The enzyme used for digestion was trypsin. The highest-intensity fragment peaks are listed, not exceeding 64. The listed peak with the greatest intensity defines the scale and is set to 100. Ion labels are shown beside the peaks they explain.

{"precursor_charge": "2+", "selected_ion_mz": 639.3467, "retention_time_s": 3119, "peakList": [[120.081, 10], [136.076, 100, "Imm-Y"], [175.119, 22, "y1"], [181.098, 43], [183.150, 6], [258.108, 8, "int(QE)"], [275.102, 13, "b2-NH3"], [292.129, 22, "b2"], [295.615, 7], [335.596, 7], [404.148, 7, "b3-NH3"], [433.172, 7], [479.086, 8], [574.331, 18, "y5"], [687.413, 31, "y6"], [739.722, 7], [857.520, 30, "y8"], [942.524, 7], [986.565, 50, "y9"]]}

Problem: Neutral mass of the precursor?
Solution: The neutral mass is 1276.679 Da, from (m/z − 1.00728) × 2.

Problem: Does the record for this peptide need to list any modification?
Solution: Negative.

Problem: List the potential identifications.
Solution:
1. YQEGILTQAVR	99%

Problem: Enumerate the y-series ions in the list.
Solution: y1, y5, y6, y8 and y9.